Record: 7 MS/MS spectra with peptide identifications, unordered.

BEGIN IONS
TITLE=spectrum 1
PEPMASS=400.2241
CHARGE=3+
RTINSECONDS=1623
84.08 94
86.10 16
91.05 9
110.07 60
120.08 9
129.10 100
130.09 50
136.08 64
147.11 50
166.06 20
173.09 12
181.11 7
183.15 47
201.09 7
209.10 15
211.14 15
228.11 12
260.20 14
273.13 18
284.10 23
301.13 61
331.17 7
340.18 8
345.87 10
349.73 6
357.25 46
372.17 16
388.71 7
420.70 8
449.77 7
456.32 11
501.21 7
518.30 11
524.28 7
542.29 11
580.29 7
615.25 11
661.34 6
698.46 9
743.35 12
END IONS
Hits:
1. YHAEGGKVPIK	very high, 99%
From protein: Epidermal growth factor receptor (EGFR, P00533)
Protein positions: 869-879
Precursor neutral mass: 1197.650 Da
Fragment assignments: Imm-K-NH3 at 84.08 | Imm-L/I at 86.10 | Imm-H at 110.07 | y(1)-H2O at 129.10 | y(1)-NH3 at 130.09 | Imm-Y at 136.08 | y(1) at 147.11 | int(AE-CO) at 173.09 | int(HA-CO) at 181.11 | int(PI-CO) at 183.15 | int(AE) at 201.09 | int(HA) at 209.10 | int(PI) at 211.14 | y(2) at 260.20 | a(2) at 273.13 | b(2) at 301.13 | y(10) 3+ at 345.87 | y(7) 2+ at 349.73 | y(3) at 357.25 | b(3) at 372.17 | y(9) 2+ at 449.77 | y(4) at 456.32 | b(4) at 501.21 | y(10) 2+ at 518.30 | b(6) at 615.25 | y(7) at 698.46 | b(7) at 743.35

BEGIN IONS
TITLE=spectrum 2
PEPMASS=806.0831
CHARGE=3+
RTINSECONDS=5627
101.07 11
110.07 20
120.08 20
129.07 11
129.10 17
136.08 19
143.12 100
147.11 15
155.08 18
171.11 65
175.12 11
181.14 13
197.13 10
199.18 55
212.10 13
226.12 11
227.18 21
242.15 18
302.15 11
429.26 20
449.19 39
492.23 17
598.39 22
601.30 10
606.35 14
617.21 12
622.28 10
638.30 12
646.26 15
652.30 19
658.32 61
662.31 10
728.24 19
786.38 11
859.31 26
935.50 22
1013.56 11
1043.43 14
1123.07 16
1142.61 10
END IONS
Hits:
1. AVAGANQYTFHLEATENPGALIK picked at isotope +1	high, 90%
From protein: Ribulose-phosphate 3-epimerase (RPE, Q96AT9)
Protein positions: 84-106
Precursor neutral mass: 2415.227 Da (M+1 peak)
Fragment assignments: Imm-Q at 101.07 | Imm-H at 110.07 | Imm-F at 120.08 | y(1)-H2O at 129.10 | Imm-Y at 136.08 | a(2) at 143.12 | y(1) at 147.11 | b(2) at 171.11 | int(PGA) at 226.12 | b(3) at 242.15 | y(6) at 598.39 | y(10) at 1013.56 | y(21) 2+ at 1123.07 | y(11) at 1142.61

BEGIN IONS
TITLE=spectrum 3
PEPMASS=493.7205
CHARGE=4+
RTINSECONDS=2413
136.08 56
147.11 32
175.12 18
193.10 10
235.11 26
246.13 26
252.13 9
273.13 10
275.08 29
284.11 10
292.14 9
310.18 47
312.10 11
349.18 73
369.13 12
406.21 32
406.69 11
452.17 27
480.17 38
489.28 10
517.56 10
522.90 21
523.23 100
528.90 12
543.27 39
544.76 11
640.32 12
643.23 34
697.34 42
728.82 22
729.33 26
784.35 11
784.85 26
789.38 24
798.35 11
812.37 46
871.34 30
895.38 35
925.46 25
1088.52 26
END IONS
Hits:
1. NC[Carbamidomethyl]IQC[Carbamidomethyl]AHYIDGPHC[Carbamidomethyl]VK	very high, 99%
From protein: Epidermal growth factor receptor (EGFR, P00533)
Protein positions: 578-593
Precursor neutral mass: 1970.853 Da
Fragment assignments: Imm-Y at 136.08 | y(1) at 147.11 | b(2) at 275.08 | int(GPH) at 292.14 | y(6) 2+ at 349.18 | int(C[Carbamidomethyl]AH) at 369.13 | y(3) at 406.21 | y(7) 2+ at 406.69 | int(GPHC[Carbamidomethyl]) at 452.17 | y(13) 3+ at 528.90 | y(4) at 543.27 | y(9) 2+ at 544.76 | y(5) at 640.32 | y(6) at 697.34 | y(12) 2+ at 728.82 | y(12) 2+ 13C at 729.33 | y(13)-NH3 2+ at 784.35 | y(7) at 812.37 | y(8) at 925.46 | y(9) at 1088.52

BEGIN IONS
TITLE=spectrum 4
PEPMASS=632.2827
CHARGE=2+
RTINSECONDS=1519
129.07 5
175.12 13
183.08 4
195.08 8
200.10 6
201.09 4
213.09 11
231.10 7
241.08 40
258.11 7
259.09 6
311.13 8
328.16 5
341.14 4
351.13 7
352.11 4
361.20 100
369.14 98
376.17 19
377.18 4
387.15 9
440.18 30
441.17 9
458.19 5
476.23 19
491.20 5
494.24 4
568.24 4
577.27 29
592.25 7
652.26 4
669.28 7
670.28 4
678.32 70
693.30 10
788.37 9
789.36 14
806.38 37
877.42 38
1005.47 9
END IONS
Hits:
1. Q[Deamidated]EQAQTTDWR	very high, 99%
From protein: Group XIIA secretory phospholipase A2 (PLA2G12A, Q9BZM1)
Protein positions: 23-32
Precursor neutral mass: 1262.551 Da
Fragment assignments: y(1) at 175.12 | int(QA) at 200.10 | a(2) at 231.10 | b(2)-H2O at 241.08 | int(EQ) at 258.11 | b(2) at 259.09 | int(QAQ) at 328.16 | y(2) at 361.20 | b(3)-H2O at 369.14 | b(3) at 387.15 | b(4)-H2O at 440.18 | b(4) at 458.19 | y(3) at 476.23 | y(8)-H2O 2+ at 494.24 | b(5)-H2O at 568.24 | y(4) at 577.27 | b(6)-H2O at 669.28 | y(5) at 678.32 | y(6)-H2O at 788.37 | y(6)-NH3 at 789.36 | y(6) at 806.38 | y(7) at 877.42 | y(8) at 1005.47

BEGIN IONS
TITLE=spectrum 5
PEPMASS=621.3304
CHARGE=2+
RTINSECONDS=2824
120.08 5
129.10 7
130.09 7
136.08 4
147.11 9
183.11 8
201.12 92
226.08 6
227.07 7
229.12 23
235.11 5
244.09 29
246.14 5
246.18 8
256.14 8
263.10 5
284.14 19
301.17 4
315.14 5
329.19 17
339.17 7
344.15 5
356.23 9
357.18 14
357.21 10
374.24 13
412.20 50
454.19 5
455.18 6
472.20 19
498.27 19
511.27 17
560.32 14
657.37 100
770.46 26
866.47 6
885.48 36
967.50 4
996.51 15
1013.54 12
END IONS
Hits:
1. DLQDLPWQVK	very high, 99%
From protein: Vitamin K-dependent protein Z (PROZ, P22891)
Protein positions: 184-193
Precursor neutral mass: 1240.646 Da
Fragment assignments: y(1)-H2O at 129.10 | y(1)-NH3 at 130.09 | y(1) at 147.11 | a(2) at 201.12 | b(2) at 229.12 | int(QD) at 244.09 | y(2) at 246.18 | int(PW-CO) at 256.14 | int(PW) at 284.14 | int(WQ) at 315.14 | y(5) 2+ at 329.19 | b(3)-H2O at 339.17 | y(3)-H2O at 356.23 | b(3) at 357.18 | y(3)-NH3 at 357.21 | y(3) at 374.24 | int(PWQ) at 412.20 | b(4)-H2O at 454.19 | b(4)-NH3 at 455.18 | b(4) at 472.20 | y(8)-H2O 2+ at 498.27 | int(PWQV) at 511.27 | y(4) at 560.32 | y(5) at 657.37 | y(6) at 770.46 | y(7) at 885.48 | y(8)-NH3 at 996.51 | y(8) at 1013.54

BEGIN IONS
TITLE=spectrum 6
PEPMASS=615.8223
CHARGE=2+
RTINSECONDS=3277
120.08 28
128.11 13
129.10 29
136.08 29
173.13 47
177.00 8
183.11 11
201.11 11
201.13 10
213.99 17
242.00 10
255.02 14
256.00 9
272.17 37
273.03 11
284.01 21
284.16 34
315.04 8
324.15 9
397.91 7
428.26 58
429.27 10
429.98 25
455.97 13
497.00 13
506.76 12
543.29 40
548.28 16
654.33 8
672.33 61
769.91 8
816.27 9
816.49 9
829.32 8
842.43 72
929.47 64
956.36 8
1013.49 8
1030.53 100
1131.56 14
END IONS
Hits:
1. VTTSGLEDGVPR	very high, 99%
From protein: Intraflagellar transport protein 57 homolog (IFT57, Q9NWB7)
Protein positions: 8-19
Precursor neutral mass: 1229.630 Da
Fragment assignments: a(2) at 173.13 | b(2)-H2O at 183.11 | b(2) at 201.13 | y(2) at 272.17 | b(3)-H2O at 284.16 | y(4) at 428.26 | y(10)-H2O 2+ at 506.76 | y(5) at 543.29 | y(6)-H2O at 654.33 | y(6) at 672.33 | y(8) at 842.43 | y(9) at 929.47 | y(10)-NH3 at 1013.49 | y(10) at 1030.53 | y(11) at 1131.56

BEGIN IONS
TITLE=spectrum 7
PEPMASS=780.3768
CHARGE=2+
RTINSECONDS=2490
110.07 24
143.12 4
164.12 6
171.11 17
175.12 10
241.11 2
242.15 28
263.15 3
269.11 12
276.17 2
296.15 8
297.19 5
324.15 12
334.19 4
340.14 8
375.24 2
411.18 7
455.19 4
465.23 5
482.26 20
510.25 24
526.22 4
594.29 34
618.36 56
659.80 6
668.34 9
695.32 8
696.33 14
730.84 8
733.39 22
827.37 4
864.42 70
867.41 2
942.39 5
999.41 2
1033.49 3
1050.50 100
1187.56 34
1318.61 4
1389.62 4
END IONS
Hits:
1. VAAMHWMDGSVVTR	very high, 99%
From protein: Vitamin K-dependent protein Z (PROZ, P22891)
Protein positions: 346-359
Precursor neutral mass: 1558.739 Da
Fragment assignments: Imm-H at 110.07 | a(2) at 143.12 | b(2) at 171.11 | y(1) at 175.12 | int(MH-CO) at 241.11 | b(3) at 242.15 | int(MH) at 269.11 | y(2) at 276.17 | int(HW-CO) at 296.15 | int(HW) at 324.15 | int(AMH) at 340.14 | y(3) at 375.24 | int(AAMH) at 411.18 | int(MHW) at 455.19 | a(5) at 482.26 | b(5) at 510.25 | int(AMHW) at 526.22 | y(10) 2+ at 594.29 | y(6) at 618.36 | y(11) 2+ at 659.80 | a(6) at 668.34 | y(12) 2+ at 695.32 | b(6) at 696.33 | y(13) 2+ at 730.84 | y(7) at 733.39 | b(7) at 827.37 | y(8) at 864.42 | b(8) at 942.39 | b(9) at 999.41 | y(9)-NH3 at 1033.49 | y(9) at 1050.50 | y(10) at 1187.56 | y(11) at 1318.61

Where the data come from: The sample analysed here came from Homo sapiens. Fragmentation: HCD.